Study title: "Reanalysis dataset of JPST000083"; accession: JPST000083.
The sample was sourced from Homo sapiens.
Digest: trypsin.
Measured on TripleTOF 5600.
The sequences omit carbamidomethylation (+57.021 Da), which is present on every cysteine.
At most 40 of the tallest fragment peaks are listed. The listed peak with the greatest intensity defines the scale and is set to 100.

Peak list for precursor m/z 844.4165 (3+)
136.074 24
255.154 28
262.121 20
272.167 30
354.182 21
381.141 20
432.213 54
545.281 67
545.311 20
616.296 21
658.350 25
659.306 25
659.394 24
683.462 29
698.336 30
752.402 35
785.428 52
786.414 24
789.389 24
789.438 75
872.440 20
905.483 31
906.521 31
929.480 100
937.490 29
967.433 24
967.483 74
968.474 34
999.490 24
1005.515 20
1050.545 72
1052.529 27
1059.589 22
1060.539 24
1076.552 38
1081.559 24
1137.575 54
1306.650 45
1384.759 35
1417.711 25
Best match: EGDPVSLSTPLETEFGSPSELSPR, probable, 90%
PTMs: none; Monoisotopic mass: 2530.2075 Da; Error: +8.0 ppm; Explained intensity: 24%; Residues whose order the peaks leave open: E1-L7, S8-E12, T13-E14, P18-S22, P23-R24
Ions assigned: 272.167 (y2 +PR), 785.428 (y7), 872.440 (y8 +S), 929.480 (y9 +G), 1076.552 (y10 +F), 1306.650 (y12 +TE), 698.336 (b7), 381.141 (b4-H2O)